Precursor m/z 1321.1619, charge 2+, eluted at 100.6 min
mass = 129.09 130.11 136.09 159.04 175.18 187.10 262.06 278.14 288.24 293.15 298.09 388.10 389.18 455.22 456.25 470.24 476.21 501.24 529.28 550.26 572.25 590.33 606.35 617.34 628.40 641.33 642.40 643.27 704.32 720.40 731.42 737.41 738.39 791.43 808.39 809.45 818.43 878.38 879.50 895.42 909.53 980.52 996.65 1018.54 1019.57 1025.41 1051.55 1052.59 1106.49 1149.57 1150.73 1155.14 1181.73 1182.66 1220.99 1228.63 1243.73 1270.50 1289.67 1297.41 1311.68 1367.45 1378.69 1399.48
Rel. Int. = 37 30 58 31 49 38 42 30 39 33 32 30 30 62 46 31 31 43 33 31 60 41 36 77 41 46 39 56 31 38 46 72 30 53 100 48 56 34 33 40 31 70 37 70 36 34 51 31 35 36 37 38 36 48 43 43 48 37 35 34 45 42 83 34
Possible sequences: {"FNFSQLASPTAVTQMSLSNPTMLR": "99%"}
Formula: C115H185N31O36S2; Monoisotopic mass: 2640.3040 Da; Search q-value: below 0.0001; Protein match: Neuron navigator 2 (Nav2, V9GXT3); Location: 1481-1504; Measured neutral mass: 2640.309 Da; Order not shown by the fragments: F1-N2, F3-L6, P9-V12, T13-Q14, S16-L17, P20-M22
Interpreted peaks: 175.18 (y1), 288.24 (y2), 617.34 (y5), 731.42 (y6), 818.43 (y7), 1018.54 (y9), 1149.57 (y10), 1378.69 (y12), 262.06 (b2), 737.41 (b6), 808.39 (b7), 895.42 (b8), 791.43 (b7-NH3), 878.38 (b8-NH3), 738.39 (b6 M+1), 809.45 (b7 M+1), 1019.57 (y9 M+1)

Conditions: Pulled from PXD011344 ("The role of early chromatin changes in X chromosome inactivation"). The sample comes from Mus musculus. Recorded for this sample: strain: TX1072 female embryonic stem cell line or derived clone; material: embryonic stem cell nuclear extract; extract: anti-FLAG immunoprecipitation, on-bead digest. Enzyme: trypsin. Instrument: Orbitrap Fusion, HCD. Expect fragment mass errors of up to 0.5 m/z.